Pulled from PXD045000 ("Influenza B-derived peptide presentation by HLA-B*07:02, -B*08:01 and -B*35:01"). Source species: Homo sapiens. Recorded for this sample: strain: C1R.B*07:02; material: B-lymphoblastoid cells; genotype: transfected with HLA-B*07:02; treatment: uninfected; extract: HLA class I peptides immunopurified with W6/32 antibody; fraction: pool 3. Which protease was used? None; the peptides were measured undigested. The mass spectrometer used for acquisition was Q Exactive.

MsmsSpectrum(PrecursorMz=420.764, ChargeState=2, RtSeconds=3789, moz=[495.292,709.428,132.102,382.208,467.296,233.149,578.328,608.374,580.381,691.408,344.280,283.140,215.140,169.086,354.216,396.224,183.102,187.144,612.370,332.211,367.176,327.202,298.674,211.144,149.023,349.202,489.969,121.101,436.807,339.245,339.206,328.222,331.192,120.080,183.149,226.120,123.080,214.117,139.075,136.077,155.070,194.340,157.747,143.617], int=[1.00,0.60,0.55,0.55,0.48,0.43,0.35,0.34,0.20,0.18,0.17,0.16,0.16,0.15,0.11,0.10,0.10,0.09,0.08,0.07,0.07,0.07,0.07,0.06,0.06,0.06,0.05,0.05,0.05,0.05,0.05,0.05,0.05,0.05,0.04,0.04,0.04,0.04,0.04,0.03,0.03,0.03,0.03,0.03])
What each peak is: 132.102 y1 | 233.149 y2 | 211.144 b2 | 339.206 b4 | 396.224 b5 | 495.292 b6 | 608.374 b7 | 709.428 b8 | 215.140 y2-H2O | 328.222 y3-H2O | 612.370 y7-H2O | 691.408 b8-H2O | 183.149 a2 | 467.296 a6 | 580.381 a7 | 214.117 int(GGV) | 226.120 int(PAG) | 283.140 int(PAGG) | 327.202 int(GGVL) | 382.208 int(PAGGV)
Likeliest peptide: IPAGGVLTL (0.99)
Modifications: none
Calculated mass: 839.5117 Da
Bonds covered: 6 of 8
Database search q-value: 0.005
From protein: Neutral amino acid transporter B(0) (SLC1A5, Q15758)
Organism: Homo sapiens
Neutral mass: 839.513 Da